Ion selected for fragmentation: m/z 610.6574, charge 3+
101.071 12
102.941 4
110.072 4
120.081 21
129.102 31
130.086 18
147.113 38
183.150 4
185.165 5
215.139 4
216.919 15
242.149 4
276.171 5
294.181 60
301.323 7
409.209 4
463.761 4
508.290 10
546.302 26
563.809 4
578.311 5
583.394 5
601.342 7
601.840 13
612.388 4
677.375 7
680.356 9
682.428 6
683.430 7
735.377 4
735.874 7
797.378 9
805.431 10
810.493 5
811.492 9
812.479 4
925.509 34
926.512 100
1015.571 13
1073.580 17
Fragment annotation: y1 = 147.113, y5 = 578.311, y6 = 677.375, y7 = 805.431, y9 = 1015.571, y9++ = 508.290, y12++ = 680.356, y1-H2O = 129.102, y1-NH3 = 130.086, y10-NH3++ = 563.809, y13-H2O++ = 735.377, y13-NH3++ = 735.874, b7-H2O = 797.378, a1 = 101.071
Interpretation: QTLQSEQPLQVARCTK (0.90)
Molecular formula: C76H132N24O26S
Calculated mass: 1828.9465 Da
Explained intensity: 32%
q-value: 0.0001
Protein: 26S proteasome regulatory subunit 7 (Psmc2, P46471)
Location: 85-100
Organism: Mus musculus
Observed mass: 1828.950 Da
Residues the ladder does not order: Q1-Q4, S5-Q7, P8-L9, A12-T15

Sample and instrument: Taxonomy: Mus musculus. Sample conditions: strain: C57BL/10J; extract: SDS lysate, MED FASP LysC and trypsin digest. The proteins underwent trypsin digestion. Fragment spectra were generated by HCD and measured on Q Exactive HF.